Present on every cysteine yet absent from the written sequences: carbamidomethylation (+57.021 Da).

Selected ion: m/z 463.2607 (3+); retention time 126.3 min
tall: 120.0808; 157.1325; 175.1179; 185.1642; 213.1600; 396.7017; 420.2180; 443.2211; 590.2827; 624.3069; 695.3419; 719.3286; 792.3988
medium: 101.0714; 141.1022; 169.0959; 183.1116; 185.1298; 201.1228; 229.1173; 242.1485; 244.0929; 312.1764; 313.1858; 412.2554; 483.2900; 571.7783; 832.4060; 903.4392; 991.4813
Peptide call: IVAIGAAPAGFSASR - medium, 75%; alternatively IVALGAAPAGFSASR - very low, 25%
Observed mass: 1386.760 Da
Fragment annotation for the first candidate: 624.3069 is y6, 792.3988 is y8, 120.0808 is imm(F), 185.1642 is a2, 396.7017 is y8²⁺, 695.3419 is y7, 175.1179 is y1, 420.2180 is y4, 213.1600 is b2, 313.1858 is internal AIGA, 991.4813 is y11, 141.1022 is internal AP-CO, 169.0959 is internal AP, 242.1485 is internal AIG

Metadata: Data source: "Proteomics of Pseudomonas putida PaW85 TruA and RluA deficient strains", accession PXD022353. Source organism: Pseudomonas putida KT2440. Conditions of this sample: strain: PaW85 (KT2440 isogenic); material: whole cells; genotype: rluA deletion; medium: M9 glucose + casamino acids; time: mid-log phase. Enzyme used for proteolysis: trypsin. Instrument | LTQ Orbitrap XL.